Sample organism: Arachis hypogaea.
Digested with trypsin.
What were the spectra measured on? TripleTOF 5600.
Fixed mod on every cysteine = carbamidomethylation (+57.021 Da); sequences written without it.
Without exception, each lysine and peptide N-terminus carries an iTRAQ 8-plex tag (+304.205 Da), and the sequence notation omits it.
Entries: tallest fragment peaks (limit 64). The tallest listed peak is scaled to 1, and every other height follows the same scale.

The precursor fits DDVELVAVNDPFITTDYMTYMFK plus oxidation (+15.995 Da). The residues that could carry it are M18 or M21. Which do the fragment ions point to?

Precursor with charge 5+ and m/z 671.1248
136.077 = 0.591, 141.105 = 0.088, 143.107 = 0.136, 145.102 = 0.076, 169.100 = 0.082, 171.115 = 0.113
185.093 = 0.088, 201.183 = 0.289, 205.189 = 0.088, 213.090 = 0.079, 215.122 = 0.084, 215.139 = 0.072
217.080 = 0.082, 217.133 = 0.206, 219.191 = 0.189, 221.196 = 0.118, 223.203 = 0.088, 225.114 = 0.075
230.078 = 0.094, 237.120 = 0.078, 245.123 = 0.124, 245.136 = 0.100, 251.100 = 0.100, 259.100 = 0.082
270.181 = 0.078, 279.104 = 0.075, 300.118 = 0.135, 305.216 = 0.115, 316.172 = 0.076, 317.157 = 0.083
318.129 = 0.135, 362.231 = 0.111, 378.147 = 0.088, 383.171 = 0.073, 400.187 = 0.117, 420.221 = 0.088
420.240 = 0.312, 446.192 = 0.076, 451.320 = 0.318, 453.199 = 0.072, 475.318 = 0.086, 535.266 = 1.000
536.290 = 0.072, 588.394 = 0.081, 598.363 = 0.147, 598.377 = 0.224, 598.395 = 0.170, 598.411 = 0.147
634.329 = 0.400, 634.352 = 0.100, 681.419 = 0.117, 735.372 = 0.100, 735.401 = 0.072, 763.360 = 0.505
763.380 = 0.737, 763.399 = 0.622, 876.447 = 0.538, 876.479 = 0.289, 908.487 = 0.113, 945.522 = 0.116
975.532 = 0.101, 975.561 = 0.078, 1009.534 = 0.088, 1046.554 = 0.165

Localized to M21: DDVELVAVNDPFITTDYMTYM(+15.99)FK. The observation of y4+ at 908.487 and y5+ at 1009.534 is consistent with M21 and inconsistent with M18.

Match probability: 99%
Identified fragments: 136.077 (Imm-Y), 171.115 (int VA), 215.139 (int IT), 217.080 (int TD), 230.078 (int ND), 270.181 (int VAV), 300.118 (int TTD-H2O), 318.129 (int TTD), 420.240 (b1+), 451.320 (y1+), 535.266 (b2+), 598.395 (y2+), 634.329 (b3+), 763.380 (b4+), 908.487 (y4+), 975.532 (b6+), 1009.534 (y5+), 1046.554 (b7+)